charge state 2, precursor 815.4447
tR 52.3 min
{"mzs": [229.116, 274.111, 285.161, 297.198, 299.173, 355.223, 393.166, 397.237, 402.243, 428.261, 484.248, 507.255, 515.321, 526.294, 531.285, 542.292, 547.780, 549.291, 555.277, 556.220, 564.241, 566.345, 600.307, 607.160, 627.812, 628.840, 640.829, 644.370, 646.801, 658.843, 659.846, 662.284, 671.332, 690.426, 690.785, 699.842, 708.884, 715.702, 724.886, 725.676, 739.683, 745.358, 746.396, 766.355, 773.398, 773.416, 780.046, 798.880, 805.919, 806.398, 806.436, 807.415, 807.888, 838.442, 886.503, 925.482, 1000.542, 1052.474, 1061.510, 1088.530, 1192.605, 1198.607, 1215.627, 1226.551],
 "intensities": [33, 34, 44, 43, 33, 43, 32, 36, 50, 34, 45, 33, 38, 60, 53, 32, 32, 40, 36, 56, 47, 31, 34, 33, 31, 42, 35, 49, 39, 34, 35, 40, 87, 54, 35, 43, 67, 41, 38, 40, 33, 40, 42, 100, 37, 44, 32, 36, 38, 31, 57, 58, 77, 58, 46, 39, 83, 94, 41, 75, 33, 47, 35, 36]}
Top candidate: LTVTSQNLQ[Deamidated]LENLR
Certainty: confident, 98%
Elemental formula: C69H120N20O25
Calculated mass: 1628.8733 Da
Precursor error: +0.9 ppm
Bond coverage: 8 of 13
Protein: HLA class II histocompatibility antigen gamma chain (CD74, P04233)
Organism: Homo sapiens
Neutral mass: 1628.875 Da
Stretches of unproven order: L1-V3, S5-Q6, N12-R14
Annotated peaks: {"397.24": "b4-H2O", "402.24": "y3", "531.29": "y4", "644.37": "y5", "658.84": "y11^2+", "773.42": "y6", "806.44": "prec-H2O^2+", "886.50": "y7", "1000.54": "y8", "1198.61": "y10-NH3", "1215.63": "y10"}

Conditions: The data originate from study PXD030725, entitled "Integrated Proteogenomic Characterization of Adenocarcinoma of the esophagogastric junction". The material is from Homo sapiens. Sample conditions: material: esophagogastric junction tissue. Proteins were digested with trypsin. Spectrometer: autoflex.